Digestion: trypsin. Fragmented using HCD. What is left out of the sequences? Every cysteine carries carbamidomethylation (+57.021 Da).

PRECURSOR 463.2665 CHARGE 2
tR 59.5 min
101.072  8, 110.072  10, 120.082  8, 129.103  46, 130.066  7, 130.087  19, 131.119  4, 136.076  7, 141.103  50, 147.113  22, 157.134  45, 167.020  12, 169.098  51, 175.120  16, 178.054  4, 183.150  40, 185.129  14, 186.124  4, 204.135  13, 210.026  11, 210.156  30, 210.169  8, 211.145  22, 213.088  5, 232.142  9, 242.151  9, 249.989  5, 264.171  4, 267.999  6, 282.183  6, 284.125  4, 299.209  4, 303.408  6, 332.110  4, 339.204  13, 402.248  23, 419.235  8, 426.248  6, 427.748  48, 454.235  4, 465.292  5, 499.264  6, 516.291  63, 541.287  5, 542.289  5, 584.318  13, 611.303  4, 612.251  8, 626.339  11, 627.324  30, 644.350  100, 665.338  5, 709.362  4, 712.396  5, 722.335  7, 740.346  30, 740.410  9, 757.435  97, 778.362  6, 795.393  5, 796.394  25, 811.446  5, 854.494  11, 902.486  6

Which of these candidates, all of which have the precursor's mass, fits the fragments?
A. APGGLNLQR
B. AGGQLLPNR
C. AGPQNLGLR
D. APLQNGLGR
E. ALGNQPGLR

The answer is APLQNGLGR, option D. Per candidate, the matched b and y ions number 5 for A, 3 for B, 3 for C, 10 for D and 5 for E.

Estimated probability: 99%
Peak labels:
175.120 y1 +R
232.142 y2 +G
402.248 y4 +GL
516.291 y5 +N
644.350 y6 +Q
757.435 y7 +L
854.494 y8 +P
427.748 y8²⁺
169.098 b2 +AP
282.183 b3 +L
499.264 y5-NH3
627.324 y6-NH3
740.410 y7-NH3
419.235 y8-NH3²⁺
264.171 b3-H2O
141.103 a2
183.150 PL-CO internal
211.145 PL internal
242.151 LQ internal
339.204 PLQ internal
101.072 imm. Q